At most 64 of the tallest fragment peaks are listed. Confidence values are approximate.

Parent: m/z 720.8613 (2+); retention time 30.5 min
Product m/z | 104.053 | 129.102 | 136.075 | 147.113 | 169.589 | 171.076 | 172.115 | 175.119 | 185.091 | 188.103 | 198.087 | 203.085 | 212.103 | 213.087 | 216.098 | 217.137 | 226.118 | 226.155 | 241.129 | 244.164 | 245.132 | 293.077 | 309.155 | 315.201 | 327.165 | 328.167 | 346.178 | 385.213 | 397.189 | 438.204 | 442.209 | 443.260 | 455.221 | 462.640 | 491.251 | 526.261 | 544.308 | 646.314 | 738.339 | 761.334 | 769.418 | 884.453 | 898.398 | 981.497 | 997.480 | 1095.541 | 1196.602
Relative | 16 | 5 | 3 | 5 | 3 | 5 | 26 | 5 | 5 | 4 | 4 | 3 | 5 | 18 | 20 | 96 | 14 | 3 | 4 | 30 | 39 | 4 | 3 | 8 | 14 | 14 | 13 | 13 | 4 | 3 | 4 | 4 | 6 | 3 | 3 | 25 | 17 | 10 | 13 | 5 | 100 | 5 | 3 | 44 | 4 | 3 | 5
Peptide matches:
  MLTNPDPQTQAPK (almost certain, 99%)
Modified residues: none
Elemental formula: C61H101N17O21S
Calculated monoisotopic mass: 1439.7079 Da
Protein match: Polyhydroxyalkanoate synthesis repressor PhaR (SAMN04488557_2763, A0A1I7NQ15)
Order not fixed by the main ion series: M1-L2, P7-Q8
Assignments: y7+ 769.418 | a2+ 217.137 | y9+ 981.497 | b2+ 245.132 | y2+ 244.164 | PQTQA internal 526.261 | TN internal 216.098 | PD internal 213.087 | y5+ 544.308 | M immonium 104.053 | b3-H2O+ 328.167 | PQ internal 226.118 | PQT internal 327.165 | y7++ 385.213 | b3+ 346.178 | y3+ 315.201 | PQTQ internal 455.221 | PD-CO internal 185.091 | y1+ 147.113 | y8+ 884.453 | NP internal 212.103 | y1-H2O+ 129.102 | y4+ 443.260 | TN-H2O internal 198.087 | TN-CO internal 188.103 | b4-H2O+ 442.209 | PQT-H2O internal 309.155 | y10+ 1095.541 | y2-H2O+ 226.155 | y9++ 491.251

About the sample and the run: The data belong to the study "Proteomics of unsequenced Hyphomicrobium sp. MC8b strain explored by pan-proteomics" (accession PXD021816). The sample originates from Hyphomicrobium sp. MC8b. The sample: strain: MC8b; material: cells; medium: mineral minimal medium; time: exponential phase; genome: PRJEB40967. Proteolysis was carried out with trypsin. Instrument for these spectra: Q Exactive HF.